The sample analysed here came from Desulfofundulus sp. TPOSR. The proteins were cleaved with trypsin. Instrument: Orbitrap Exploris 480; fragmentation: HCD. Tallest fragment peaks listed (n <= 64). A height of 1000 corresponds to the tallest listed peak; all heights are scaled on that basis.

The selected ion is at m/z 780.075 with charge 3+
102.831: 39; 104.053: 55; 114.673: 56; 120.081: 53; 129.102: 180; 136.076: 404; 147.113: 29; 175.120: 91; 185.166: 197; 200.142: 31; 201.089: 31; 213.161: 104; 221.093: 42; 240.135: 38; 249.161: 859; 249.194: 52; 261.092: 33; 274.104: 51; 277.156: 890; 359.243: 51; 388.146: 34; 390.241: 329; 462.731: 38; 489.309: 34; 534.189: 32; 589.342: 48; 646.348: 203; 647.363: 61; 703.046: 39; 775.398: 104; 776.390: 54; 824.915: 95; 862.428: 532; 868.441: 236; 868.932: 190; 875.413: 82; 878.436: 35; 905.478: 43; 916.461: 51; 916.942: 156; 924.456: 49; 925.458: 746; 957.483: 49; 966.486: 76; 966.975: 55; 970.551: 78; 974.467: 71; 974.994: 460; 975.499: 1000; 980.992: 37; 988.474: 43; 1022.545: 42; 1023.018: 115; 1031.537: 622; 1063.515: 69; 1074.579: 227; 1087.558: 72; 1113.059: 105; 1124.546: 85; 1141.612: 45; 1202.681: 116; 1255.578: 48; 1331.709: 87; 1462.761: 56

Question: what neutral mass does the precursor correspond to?
The expression (m/z − 1.00728) × 3 evaluates to 2337.203 Da.

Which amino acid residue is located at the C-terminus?
Residue: arginine (R).

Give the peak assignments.
975.499 [y_9]; 277.156 [b_2]; 249.161 [a_2]; 925.458 [y_17++]; 1031.537 [y_19++]; 862.428 [y_8]; 974.994 [y_18++]; 136.076 [Imm-Y]; 390.241 [b_3]; 868.441 [y_16++]; 1074.579 [y_10]; 646.348 [y_6]; 185.166 [int(LV-CO)]; 1202.681 [y_11]; 1023.018 [y_19-NH3++]; 1113.059 [y_20++]; 213.161 [int(LV)]; 775.398 [y_7]; 824.915 [y_15++]; 175.120 [y_1]; 1331.709 [y_12]; 966.486 [y_18-NH3++]; 1462.761 [y_13]; 104.053 [Imm-M]; 274.104 [int(SGE)]; 359.243 [y_3]; 916.461 [y_17-H2O++]; 589.342 [y_5]; 388.146 [int(NSGE)]; 489.309 [b_4]; 261.092 [int(EM)]

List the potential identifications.
LYLVNSGEMEKVISEGTELAR
Certainty: 99%

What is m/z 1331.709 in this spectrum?
m/z 1331.709 represents y_12, namely the last 12 residues (EKVISEGTELAR), charge 1+.

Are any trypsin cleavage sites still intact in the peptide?
No cut occurred after K11, so the count is 1.